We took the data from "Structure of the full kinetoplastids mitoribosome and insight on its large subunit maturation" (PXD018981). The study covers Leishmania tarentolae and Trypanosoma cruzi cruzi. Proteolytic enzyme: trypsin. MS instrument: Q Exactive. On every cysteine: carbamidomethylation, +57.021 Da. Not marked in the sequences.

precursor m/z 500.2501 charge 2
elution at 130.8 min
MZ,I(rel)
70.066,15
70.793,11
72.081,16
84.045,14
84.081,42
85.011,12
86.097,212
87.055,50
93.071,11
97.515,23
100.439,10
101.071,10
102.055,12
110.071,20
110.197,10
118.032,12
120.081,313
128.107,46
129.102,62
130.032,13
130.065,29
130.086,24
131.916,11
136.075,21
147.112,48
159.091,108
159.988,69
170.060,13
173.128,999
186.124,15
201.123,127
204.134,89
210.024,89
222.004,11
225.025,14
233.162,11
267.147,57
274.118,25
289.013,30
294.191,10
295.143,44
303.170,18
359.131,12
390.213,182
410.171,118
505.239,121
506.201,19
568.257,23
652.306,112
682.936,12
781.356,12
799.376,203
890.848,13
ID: SIFFDWGK (prob. 0.99)
PTMs: none
Formula: C50H66N10O12
Bond coverage: 6 of 7
Observed mass: 998.486 Da
Order not fixed by the main ion series: S1-I2
Interpreted peaks:
m/z 84.081: K-NH3 immonium
m/z 86.097: L/I immonium
m/z 120.081: F immonium
m/z 129.102: y1-H2O
m/z 130.086: y1-NH3
m/z 147.112: y1
m/z 159.091: W immonium
m/z 173.128: a2
m/z 186.124: y2-H2O
m/z 201.123: b2
m/z 204.134: y2
m/z 267.147: internal-FF-CO
m/z 295.143: internal-FF
m/z 359.131: internal-DWG
m/z 390.213: y3
m/z 410.171: internal-FFD
m/z 505.239: y4
m/z 506.201: internal-FDWG
m/z 652.306: y5
m/z 799.376: y6